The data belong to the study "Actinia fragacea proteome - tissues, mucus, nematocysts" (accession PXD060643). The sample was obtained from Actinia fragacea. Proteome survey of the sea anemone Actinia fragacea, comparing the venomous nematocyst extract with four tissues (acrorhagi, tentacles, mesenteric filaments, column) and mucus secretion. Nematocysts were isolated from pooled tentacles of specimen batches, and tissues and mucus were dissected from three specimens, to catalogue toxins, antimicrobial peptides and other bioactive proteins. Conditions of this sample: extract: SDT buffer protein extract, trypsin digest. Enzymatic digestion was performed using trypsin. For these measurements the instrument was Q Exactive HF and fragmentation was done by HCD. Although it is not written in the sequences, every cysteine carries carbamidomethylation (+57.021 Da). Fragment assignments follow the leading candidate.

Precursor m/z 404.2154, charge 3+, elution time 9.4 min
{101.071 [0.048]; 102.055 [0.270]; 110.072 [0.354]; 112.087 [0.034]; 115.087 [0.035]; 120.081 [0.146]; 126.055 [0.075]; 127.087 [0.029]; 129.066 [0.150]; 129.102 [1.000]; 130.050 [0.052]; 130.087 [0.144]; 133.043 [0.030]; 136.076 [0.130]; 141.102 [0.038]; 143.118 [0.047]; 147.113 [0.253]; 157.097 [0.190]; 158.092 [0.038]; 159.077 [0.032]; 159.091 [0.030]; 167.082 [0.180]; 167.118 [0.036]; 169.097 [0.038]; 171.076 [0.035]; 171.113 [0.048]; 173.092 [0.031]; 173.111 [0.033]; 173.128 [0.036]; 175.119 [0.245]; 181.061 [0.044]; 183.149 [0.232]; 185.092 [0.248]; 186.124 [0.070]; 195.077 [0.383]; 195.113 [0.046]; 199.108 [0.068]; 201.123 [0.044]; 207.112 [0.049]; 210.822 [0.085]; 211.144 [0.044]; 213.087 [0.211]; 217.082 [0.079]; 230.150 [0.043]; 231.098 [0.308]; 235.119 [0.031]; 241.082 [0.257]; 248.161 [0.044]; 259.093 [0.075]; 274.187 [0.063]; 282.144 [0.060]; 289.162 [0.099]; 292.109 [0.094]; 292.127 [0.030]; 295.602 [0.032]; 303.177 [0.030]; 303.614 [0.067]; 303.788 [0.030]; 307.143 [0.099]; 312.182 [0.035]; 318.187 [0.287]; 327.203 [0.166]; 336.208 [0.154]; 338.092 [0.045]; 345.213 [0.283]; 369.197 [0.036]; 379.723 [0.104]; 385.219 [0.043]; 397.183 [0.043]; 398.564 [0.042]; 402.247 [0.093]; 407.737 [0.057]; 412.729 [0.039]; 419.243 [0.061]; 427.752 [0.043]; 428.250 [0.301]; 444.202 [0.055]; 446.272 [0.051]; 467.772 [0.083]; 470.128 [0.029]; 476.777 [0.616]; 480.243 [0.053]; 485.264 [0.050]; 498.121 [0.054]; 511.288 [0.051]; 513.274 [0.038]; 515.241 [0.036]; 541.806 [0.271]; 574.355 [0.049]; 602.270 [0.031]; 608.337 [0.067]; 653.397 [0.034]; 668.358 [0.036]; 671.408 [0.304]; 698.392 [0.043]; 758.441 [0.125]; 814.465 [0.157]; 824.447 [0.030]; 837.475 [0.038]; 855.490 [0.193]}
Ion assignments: 102.06 a1, 129.10 y1-H2O, 130.09 y1-NH3, 147.11 y1, 173.11 y3 2+, 230.15 y2-H2O, 231.10 a2, 241.08 b2-H2O, 248.16 y2, 259.09 b2, 282.14 int PPS, 318.19 y9 3+, 327.20 y3-H2O, 336.21 y6 2+, 345.21 y3, 379.72 y7 2+, 419.24 y8-H2O 2+, 428.25 y8 2+, 467.77 y9-H2O 2+, 476.78 y9 2+, 480.24 int PPSPT, 511.29 int PSPTK, 574.36 y5, 608.34 int PPSPTK, 653.40 y6-H2O, 671.41 y6, 758.44 y7, 837.48 y8-H2O, 855.49 y8
Interpretation: EEPPSPTKPTK, probability 99%
Calculated mass: 1209.6241 Da | Cleavages seen: 8 of 10 | From protein: Alpha-adducin-like (LOC116291292, A0A6P8HNR1) | Precursor neutral mass: 1209.624 Da | Residues the ladder does not order: T7-K8